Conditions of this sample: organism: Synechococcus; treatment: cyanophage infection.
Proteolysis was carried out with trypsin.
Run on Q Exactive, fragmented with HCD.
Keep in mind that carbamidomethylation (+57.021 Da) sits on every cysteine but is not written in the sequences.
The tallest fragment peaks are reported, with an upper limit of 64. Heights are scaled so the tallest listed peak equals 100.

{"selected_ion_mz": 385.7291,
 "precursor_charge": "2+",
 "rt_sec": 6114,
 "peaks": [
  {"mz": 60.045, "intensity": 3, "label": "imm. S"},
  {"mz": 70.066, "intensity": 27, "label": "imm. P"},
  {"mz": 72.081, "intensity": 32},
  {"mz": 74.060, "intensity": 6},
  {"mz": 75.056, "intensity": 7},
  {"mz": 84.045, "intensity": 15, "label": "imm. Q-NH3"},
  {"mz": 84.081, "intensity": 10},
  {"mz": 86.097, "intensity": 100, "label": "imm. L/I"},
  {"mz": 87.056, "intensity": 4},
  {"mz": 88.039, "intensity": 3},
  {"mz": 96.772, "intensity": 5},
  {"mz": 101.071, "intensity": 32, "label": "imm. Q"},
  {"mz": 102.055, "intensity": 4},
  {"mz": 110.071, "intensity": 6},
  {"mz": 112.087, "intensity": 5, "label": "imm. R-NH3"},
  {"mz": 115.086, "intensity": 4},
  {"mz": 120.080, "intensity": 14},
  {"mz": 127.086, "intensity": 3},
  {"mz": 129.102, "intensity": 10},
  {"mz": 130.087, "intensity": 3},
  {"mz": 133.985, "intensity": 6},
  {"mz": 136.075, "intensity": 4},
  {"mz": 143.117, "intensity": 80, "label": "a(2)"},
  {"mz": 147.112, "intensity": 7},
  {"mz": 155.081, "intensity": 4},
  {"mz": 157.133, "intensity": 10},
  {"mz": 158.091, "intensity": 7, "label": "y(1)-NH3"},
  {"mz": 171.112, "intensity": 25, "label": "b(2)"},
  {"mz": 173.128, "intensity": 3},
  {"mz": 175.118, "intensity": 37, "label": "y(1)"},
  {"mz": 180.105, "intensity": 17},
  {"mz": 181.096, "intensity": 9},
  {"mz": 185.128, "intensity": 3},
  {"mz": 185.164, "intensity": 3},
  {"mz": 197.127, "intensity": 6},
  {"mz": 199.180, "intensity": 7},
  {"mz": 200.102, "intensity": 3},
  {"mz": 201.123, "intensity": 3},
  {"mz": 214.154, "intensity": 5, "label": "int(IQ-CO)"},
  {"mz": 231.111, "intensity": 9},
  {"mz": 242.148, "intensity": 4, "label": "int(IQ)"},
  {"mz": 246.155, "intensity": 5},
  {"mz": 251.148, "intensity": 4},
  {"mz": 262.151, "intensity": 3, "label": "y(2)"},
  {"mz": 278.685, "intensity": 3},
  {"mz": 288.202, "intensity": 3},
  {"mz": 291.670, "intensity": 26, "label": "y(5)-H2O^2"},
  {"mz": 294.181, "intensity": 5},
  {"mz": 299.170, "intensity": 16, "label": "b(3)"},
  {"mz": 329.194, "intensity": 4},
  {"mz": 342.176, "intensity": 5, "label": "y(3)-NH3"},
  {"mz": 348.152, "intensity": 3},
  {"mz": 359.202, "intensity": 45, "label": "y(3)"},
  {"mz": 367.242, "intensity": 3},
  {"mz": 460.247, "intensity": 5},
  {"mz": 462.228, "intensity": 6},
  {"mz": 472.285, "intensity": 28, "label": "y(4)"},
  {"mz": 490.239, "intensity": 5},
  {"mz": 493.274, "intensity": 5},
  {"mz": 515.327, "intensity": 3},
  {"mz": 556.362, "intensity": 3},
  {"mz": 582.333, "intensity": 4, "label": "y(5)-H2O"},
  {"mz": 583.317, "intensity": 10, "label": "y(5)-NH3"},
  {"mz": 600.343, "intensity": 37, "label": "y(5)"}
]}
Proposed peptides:
- GIQLPSR: 98%
Matched intensity: 66%
Bonds covered: 5 of 6
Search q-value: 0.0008
Observed mass: 769.444 Da
Order not shown by the fragments: G1-I2